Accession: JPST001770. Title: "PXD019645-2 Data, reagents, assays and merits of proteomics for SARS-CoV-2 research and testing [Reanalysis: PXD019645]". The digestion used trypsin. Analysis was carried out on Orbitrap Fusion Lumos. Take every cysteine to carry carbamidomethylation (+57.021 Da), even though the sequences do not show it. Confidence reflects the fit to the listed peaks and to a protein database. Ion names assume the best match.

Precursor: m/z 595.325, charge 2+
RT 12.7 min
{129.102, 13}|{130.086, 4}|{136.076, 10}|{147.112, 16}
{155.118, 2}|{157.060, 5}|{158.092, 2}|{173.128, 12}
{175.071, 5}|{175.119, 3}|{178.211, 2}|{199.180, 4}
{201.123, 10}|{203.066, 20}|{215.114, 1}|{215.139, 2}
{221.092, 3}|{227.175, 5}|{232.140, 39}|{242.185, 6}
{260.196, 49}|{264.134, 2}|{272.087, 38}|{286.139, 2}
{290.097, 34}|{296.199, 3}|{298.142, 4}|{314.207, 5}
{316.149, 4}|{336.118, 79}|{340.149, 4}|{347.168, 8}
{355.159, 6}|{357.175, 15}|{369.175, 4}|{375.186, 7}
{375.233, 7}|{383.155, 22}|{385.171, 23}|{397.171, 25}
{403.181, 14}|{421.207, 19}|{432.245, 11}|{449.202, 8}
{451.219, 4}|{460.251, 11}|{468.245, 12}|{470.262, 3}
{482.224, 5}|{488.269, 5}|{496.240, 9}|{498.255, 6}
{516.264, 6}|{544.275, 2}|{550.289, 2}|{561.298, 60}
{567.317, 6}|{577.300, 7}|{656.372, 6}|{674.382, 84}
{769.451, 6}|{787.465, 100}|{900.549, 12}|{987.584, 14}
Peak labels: 175.12: y1 | 232.14: y2 | 347.17: y3 | 460.25: y4 | 561.30: y5 | 674.38: y6 | 787.47: y7 | 900.55: y8 | 987.58: y9 | 203.07: b2 | 290.10: b3 | 403.18: b4 | 516.26: b5 | 158.09: y1-NH3 | 215.11: y2-NH3 | 544.28: y5-NH3 | 656.37: y6-H2O | 769.45: y7-H2O | 272.09: b3-H2O | 385.17: b4-H2O | 498.26: b5-H2O | 175.07: a2 | 375.19: a4 | 488.27: a5 | 173.13: int SI-CO | 199.18: int IL-CO | 201.12: int SI | 215.14: int LT | 227.18: int IL | 286.14: int LDG | 296.20: int SIL-H2O | 314.21: int SIL | 316.15: int DSI
Assignment: SDSILLTLDGR (prob. 99%)
Modified residues: none | Bond coverage: 9 of 10 | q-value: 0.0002 | Observed mass: 1188.635 Da | Stretches of unproven order: S1-D2